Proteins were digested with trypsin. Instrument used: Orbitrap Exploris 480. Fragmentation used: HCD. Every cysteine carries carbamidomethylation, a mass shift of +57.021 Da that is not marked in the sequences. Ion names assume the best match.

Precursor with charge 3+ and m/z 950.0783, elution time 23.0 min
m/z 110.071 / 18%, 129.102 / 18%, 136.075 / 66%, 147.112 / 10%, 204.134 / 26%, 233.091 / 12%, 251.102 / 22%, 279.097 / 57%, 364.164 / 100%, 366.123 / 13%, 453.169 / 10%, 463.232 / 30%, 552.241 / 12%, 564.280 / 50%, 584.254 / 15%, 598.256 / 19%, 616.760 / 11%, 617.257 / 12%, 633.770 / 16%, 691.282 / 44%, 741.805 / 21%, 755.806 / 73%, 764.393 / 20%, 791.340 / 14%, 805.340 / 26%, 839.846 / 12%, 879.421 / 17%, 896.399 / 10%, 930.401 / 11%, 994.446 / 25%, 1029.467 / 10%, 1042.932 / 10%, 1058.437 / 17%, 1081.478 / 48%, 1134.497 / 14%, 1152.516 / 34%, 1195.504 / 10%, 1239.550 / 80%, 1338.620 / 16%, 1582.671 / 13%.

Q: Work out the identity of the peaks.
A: y1+ +K (147.112); y2+ +G (204.134); y3+ +C (364.164); y4+ +V (463.232); y5+ +T (564.280); y7+ +SI (764.393); y8+ +D (879.421); y9+ +D (994.446); y10+ +S (1081.478); y11+ +A (1152.516); y12+ +S (1239.550); y13+ +V (1338.620); y15+ +DE (1582.671); y21++ (1134.497); b2+ +YD (279.097); b3+ +S (366.123); b9+ (1058.437); b10+ +H (1195.504); b10++ (598.256); b11++ +A (633.770); b12++ +D (691.282); b13++ +E (755.806); b14++ +V (805.340); y1-H2O+ (129.102); b15-H2O++ (839.846); a2+ (251.102); internal EHAD (453.169); immonium H (110.071); immonium Y (136.075)

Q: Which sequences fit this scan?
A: YDSSQGKYEHADEVSASDDSITVCGK (99%)